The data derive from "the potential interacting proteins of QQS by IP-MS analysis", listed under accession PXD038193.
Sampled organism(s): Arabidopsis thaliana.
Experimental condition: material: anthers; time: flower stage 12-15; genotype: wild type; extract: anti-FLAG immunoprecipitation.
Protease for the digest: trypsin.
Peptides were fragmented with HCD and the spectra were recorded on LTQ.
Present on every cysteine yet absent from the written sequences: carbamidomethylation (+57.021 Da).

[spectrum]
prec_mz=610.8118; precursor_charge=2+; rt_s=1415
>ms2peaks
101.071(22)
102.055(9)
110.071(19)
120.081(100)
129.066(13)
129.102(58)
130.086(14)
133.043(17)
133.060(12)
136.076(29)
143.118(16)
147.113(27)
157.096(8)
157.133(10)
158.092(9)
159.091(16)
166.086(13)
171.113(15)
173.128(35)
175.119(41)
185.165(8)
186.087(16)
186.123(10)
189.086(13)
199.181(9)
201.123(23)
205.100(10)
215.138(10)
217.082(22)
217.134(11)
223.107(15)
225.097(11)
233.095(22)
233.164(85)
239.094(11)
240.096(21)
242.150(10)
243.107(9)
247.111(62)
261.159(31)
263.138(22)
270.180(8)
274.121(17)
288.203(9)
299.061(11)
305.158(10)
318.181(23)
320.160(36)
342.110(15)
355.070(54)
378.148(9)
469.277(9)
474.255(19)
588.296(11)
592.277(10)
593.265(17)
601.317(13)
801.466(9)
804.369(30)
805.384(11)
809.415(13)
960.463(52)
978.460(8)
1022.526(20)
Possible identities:
1) FLGVSENPTEK - firm, 99%
Formula: C54H85N13O19
Precursor error: +0.5 ppm
Intensity explained: 35%
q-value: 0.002
Neutral mass: 1219.609 Da
Order not fixed by the main ion series: F1-L2, S5-E6, P8-E10
Peak identities:
- 120.08: imm(F)
- 233.16: a2
- 129.10: y1-H2O
- 960.46: y9
- 261.16: b2
- 804.37: y7
- 147.11: y1
- 318.18: b3
- 474.26: y4
- 130.09: y1-NH3
- 588.30: y5
- 102.06: imm(E)
- 270.18: int(LGV)